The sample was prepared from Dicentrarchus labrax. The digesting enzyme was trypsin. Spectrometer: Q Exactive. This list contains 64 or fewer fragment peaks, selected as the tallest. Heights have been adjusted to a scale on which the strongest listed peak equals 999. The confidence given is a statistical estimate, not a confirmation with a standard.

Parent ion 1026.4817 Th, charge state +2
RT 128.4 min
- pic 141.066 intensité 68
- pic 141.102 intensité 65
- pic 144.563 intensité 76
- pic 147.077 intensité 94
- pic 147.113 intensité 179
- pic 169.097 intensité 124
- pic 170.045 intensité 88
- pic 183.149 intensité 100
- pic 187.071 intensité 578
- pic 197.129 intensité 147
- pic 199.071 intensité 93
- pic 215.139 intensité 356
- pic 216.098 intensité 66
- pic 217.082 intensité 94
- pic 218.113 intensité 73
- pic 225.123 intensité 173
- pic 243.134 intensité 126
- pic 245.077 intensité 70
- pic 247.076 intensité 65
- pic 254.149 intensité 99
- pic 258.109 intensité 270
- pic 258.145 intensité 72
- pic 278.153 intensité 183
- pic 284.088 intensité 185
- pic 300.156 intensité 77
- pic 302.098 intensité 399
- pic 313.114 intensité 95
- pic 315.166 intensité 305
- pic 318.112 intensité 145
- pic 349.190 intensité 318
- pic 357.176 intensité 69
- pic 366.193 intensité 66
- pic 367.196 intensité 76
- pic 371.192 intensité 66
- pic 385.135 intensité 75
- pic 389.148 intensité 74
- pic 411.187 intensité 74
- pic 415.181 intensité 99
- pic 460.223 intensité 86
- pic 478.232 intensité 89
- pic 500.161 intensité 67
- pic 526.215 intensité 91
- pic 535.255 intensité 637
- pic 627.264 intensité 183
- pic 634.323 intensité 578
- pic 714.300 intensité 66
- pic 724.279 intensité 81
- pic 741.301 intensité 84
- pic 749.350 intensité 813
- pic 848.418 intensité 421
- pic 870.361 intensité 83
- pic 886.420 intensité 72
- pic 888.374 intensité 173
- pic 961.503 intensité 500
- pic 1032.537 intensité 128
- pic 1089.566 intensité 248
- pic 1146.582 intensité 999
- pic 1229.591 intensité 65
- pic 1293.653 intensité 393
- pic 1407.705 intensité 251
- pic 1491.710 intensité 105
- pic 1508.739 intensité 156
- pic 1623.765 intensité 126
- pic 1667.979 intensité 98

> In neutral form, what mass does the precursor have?
Applying (m/z − 1.00728) × 2 yields 2050.949 Da.

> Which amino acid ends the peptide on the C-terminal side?
Lysine, K.

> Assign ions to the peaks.
y12+ 1146.582; y7+ 749.350; y5+ 535.255; GE internal 187.071; y6+ 634.323; y9+ 961.503; y8+ 848.418; GED internal 302.098; y13+ 1293.653; a2+ 215.139; y3+ 349.190; GEA internal 258.109; y14+ 1407.705; y11+ 1089.566; GED-H2O internal 284.088; y2+ 278.153; b6-H2O+ 627.264; y1+ 147.113; b8-H2O+ 888.374; b2-H2O+ 225.123; y15+ 1508.739; y10+ 1032.537; b2+ 243.134; y16+ 1623.765; y15-NH3+ 1491.710; LGED internal 415.181; DT internal 217.082; DT-H2O internal 199.071; b5-H2O+ 526.215; y4+ 478.232; y4-H2O+ 460.223; b7-H2O+ 741.301; b3+ 300.156; b4-H2O+ 411.187; GEAM internal 389.148; ED internal 245.077; VGEA internal 357.176; TN internal 216.098; VDVG internal 371.192

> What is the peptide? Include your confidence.
1. ELGEDTNFGGALVDVGEAMK (0.99)

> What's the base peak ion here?
That peak, m/z 1146.582, is y12+: the last 12 residues (GGALVDVGEAMK), charge 1+.

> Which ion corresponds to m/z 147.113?
You are looking at y1+ at m/z 147.113, which corresponds to the last residue (K), charge 1+.

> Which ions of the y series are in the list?
y1, y2, y3, y4, y5, y6, y7, y8, y9, y10, y11, y12, y13, y14, y15 and y16.

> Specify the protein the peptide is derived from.
Endophilin-A2 (sh3gl1b, A0A8C4GNM9), residues 106 to 125.